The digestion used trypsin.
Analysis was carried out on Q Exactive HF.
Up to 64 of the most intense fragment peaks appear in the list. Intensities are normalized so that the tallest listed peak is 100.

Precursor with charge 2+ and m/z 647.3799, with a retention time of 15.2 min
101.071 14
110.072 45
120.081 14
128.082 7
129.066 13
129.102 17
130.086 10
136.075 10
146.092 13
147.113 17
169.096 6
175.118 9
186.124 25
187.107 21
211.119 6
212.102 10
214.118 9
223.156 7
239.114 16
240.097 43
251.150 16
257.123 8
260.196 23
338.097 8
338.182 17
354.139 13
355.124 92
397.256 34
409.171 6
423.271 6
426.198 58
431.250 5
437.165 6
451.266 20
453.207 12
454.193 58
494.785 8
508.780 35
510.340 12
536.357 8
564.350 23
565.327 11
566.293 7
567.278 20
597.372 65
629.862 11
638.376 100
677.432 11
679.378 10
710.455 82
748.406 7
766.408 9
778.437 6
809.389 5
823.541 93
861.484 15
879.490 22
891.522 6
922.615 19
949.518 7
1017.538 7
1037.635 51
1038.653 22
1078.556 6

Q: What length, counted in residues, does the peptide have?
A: 11 residues long.

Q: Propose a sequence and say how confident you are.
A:
1. QQDVLLSLHLK (confidence 0.99)

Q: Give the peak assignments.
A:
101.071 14 a_1
110.072 45 immonium H
120.081 14 ?
128.082 7 ?
129.066 13 ?
129.102 17 y_1-H2O
130.086 10 y_1-NH3
136.075 10 ?
146.092 13 ?
147.113 17 y_1
169.096 6 ?
175.118 9 ?
186.124 25 ?
187.107 21 ?
211.119 6 ?
212.102 10 ?
214.118 9 ?
223.156 7 internal LH-CO
239.114 16 b_2-H2O
240.097 43 b_2-NH3
251.150 16 internal LH
257.123 8 b_2
260.196 23 y_2
338.097 8 ?
338.182 17 internal SLH
354.139 13 b_3-H2O
355.124 92 b_3-NH3
397.256 34 y_3
409.171 6 ?
423.271 6 ?
426.198 58 ?
431.250 5 ?
437.165 6 ?
451.266 20 internal LSLH
453.207 12 b_4-H2O
454.193 58 b_4-NH3
494.785 8 ?
508.780 35 b_9-H2O 2+
510.340 12 y_4
536.357 8 ?
564.350 23 ?
565.327 11 b_10-H2O 2+
566.293 7 b_5-H2O
567.278 20 b_5-NH3
597.372 65 y_5
629.862 11 ?
638.376 100 prec-H2O 2+
677.432 11 ?
679.378 10 b_6-H2O
710.455 82 y_6
748.406 7 ?
766.408 9 b_7-H2O
778.437 6 ?
809.389 5 ?
823.541 93 y_7
861.484 15 ?
879.490 22 b_8-H2O
891.522 6 ?
922.615 19 y_8
949.518 7 ?
1017.538 7 b_9-NH3
1037.635 51 y_9
1038.653 22 ?
1078.556 6 ?